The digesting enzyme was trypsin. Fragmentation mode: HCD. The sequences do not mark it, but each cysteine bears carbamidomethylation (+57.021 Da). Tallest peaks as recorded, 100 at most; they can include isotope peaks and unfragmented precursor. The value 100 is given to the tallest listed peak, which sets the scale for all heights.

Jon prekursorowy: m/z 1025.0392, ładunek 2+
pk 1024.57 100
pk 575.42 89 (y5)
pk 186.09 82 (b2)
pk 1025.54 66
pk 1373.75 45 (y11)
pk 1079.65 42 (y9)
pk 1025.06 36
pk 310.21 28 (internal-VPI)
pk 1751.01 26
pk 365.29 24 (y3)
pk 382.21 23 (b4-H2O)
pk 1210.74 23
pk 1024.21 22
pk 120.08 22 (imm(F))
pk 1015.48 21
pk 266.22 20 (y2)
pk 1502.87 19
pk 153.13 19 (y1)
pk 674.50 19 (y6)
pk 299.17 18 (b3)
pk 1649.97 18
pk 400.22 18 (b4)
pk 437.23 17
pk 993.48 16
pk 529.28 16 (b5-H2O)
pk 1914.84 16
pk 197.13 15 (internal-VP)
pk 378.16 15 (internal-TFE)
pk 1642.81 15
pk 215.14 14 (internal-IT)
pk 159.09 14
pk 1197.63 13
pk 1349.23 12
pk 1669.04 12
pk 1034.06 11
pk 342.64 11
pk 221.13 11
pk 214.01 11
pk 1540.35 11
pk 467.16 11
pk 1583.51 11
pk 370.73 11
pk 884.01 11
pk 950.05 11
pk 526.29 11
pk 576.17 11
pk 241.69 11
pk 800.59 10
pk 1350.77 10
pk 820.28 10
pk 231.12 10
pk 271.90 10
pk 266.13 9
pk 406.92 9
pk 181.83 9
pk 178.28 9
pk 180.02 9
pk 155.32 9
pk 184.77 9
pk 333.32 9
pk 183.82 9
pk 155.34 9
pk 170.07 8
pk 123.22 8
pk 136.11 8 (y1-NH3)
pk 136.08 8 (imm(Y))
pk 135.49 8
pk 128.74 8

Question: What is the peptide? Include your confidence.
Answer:
1. ANITFEYMFEEVPIVIK(+6) (prob. 99%)

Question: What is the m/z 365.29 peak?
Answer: The signal at m/z 365.29 corresponds to y3, namely the last 3 residues (VIK), charge 1+.

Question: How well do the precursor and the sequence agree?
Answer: m/z calculated: 1025.0391. Resulting error: +0.1 ppm.